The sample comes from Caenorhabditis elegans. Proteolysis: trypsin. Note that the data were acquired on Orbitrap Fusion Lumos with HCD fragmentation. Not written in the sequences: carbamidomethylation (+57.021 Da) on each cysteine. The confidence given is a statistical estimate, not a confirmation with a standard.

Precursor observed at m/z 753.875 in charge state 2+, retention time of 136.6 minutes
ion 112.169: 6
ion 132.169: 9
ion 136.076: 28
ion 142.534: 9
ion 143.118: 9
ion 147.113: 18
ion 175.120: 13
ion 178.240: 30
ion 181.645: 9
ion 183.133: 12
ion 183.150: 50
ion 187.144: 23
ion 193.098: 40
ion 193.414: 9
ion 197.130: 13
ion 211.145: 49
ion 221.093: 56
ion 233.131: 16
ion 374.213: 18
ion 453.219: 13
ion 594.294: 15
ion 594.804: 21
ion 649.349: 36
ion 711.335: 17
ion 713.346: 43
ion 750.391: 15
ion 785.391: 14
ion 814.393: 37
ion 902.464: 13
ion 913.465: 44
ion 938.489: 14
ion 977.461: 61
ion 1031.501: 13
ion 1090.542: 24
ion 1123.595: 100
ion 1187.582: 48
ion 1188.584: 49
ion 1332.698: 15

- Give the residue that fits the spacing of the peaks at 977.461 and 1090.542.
  The gap is 113.081, which matches leucine or isoleucine (L/I), residue mass 113.084.

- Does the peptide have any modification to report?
  Affirmative: oxidation on M11.

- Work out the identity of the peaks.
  {"175.120": "y1 +R", "713.346": "y5", "814.393": "y6 +T", "977.461": "y7 +Y", "1090.542": "y8 +L", "1187.582": "y9 +P", "594.294": "y9++", "221.093": "b2 +GY", "649.349": "y5-CH4SO", "750.391": "y6-CH4SO", "913.465": "y7-CH4SO", "1123.595": "y9-CH4SO", "193.098": "a2", "136.076": "Y immonium", "1188.584": "y9 isotope"}

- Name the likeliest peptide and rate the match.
  #1 GYVPLYTPFFM(+15.99)R, probability 0.99

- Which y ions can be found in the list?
  y1, y5, y6, y7, y8 and y9.

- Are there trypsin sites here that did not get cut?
  No site was missed.

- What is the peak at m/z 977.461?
  For m/z 977.461, the assignment is y7: the last 7 residues (YTPFFMR), charge 1+.

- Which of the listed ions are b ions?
  b2.